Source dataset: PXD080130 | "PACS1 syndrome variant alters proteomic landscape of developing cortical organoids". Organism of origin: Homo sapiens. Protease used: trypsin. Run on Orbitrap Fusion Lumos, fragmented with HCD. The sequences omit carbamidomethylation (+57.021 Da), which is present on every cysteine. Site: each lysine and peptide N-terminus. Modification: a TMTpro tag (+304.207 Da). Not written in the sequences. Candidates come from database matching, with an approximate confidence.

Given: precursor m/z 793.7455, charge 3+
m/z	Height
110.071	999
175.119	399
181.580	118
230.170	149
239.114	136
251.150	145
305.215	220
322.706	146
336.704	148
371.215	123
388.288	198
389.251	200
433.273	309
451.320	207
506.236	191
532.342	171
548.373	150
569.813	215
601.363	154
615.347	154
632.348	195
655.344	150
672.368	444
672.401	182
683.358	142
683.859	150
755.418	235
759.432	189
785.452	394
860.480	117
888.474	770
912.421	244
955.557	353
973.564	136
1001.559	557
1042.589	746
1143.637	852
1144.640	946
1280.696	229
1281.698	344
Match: QVS[Phospho]ASELHTSGILGPETLR (prob. 90%); else QVSAS[Phospho]ELHTSGILGPETLR (prob. 5%)
Modified residues: phosphorylation on S3; Molecular formula: C93[13C]7H169N26[15N]2O36P; Theoretical neutral mass: 2378.2167 Da; Bond coverage: 11 of 18; Source protein: Epiplakin (EPPK1, P58107); Neutral mass: 2378.215 Da; Residues the ladder does not order: S3-L7, G11-I12, P15-E16, T17-L18
Explained peaks (first sequence):
* 175.119 = y1
* 389.251 = y3
* 615.347 = y5
* 672.368 = y6
* 785.452 = y7
* 955.557 = y9
* 1042.589 = y10
* 1143.637 = y11
* 1280.696 = y12
* 433.273 = b1
* 532.342 = b2
* 655.344 = y6-NH3
* 601.363 = b3-H3PO4
* 672.401 = b4-H3PO4
* 759.432 = b5-H3PO4
* 888.474 = b6-H3PO4
* 1001.559 = b7-H3PO4
* 569.813 = b8-H3PO4++
* 239.114 = int(HT)
* 251.150 = int(LH)
* 110.071 = immonium H
* 305.215 = intact tag
* 1144.640 = y11 isotope
* 1281.698 = y12 isotope